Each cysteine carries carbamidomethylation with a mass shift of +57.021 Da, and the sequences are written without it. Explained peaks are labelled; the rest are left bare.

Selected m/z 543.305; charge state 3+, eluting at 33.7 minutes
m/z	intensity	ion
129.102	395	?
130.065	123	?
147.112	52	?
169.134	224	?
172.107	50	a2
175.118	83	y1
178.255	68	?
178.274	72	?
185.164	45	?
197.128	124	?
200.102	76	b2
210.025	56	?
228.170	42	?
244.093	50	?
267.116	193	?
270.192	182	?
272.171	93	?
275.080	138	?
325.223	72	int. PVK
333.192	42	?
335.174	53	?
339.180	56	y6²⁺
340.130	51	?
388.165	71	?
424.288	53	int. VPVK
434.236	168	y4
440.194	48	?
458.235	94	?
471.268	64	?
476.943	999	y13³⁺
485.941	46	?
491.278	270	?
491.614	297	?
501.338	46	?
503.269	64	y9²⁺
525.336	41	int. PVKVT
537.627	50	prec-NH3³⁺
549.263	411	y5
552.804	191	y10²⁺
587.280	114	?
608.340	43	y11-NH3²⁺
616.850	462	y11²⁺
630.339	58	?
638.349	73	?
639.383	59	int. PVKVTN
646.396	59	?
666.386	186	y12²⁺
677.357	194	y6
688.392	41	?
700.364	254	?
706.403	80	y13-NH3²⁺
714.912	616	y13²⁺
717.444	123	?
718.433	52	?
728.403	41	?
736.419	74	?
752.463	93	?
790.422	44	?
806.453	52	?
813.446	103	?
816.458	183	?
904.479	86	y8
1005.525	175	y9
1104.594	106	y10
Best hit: [Carbamyl]-GVPVKVTNIKDGTTR
Confidence in the match: 80%
Not ruled out: other [20%]
Measured neutral mass: 1626.893 Da

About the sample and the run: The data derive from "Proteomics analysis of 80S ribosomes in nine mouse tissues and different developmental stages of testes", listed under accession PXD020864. Organism of origin: Mus musculus. Sample details: material: liver; time: adult; extract: 80S ribosome (monosome) proteins. Protease used: trypsin. Fragmentation: HCD; instrument: Orbitrap Fusion Lumos.